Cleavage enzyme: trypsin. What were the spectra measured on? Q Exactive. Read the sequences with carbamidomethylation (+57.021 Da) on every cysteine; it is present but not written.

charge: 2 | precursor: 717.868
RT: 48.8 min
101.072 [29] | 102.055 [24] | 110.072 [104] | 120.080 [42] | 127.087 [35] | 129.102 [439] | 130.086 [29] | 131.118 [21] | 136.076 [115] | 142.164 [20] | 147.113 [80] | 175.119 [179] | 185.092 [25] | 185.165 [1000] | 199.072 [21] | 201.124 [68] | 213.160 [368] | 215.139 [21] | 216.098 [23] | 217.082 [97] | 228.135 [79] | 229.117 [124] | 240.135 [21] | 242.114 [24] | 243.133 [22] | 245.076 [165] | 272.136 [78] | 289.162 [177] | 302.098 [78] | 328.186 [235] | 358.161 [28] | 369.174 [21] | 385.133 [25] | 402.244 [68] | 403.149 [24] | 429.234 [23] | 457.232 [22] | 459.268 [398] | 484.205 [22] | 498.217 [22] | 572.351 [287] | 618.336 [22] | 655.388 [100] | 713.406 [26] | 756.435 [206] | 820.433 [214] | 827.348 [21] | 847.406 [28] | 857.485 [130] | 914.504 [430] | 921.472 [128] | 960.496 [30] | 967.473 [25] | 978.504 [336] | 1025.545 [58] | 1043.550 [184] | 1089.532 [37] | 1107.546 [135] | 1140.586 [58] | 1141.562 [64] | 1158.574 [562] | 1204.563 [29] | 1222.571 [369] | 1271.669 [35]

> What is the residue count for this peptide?
Its length is 13 residues.

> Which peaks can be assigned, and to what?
{"y1 +R": 175.119, "y2 +N": 289.162, "y3 +I": 402.244, "y4 +G": 459.268, "y5 +L": 572.351, "y7 +TM(+15.99)": 820.433, "y9 +GT": 978.504, "y10 +E": 1107.546, "y11 +D": 1222.571, "b2 +VL": 213.160, "b3 +D": 328.186, "b4 +E": 457.232, "y2-17": 272.136, "y6-64": 655.388, "y7-64": 756.435, "y8-64": 857.485, "y9-64": 914.504, "y9-18": 960.496, "y10-64": 1043.550, "y10-18": 1089.532, "y11-64": 1158.574, "y11-18": 1204.563, "a2": 185.165, "a4": 429.234, "int. LD-28": 201.124, "int. DE-28": 217.082, "int. IN": 228.135, "int. LD": 229.117, "int. DE": 245.076, "int. DEG": 302.098, "int. LDE": 358.161, "int. DEGT": 403.149, "imm(E)": 102.055}

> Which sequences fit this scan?
VLDEGTTM(+15.99)LGINR (high)

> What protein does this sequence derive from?
Class II aldolase/adducin N-terminal domain-containing protein (DPMN_165753, A0A9D4ITJ5), residues 36 to 48.

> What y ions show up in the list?
y1, y2, y3, y4, y5, y7, y9, y10 and y11.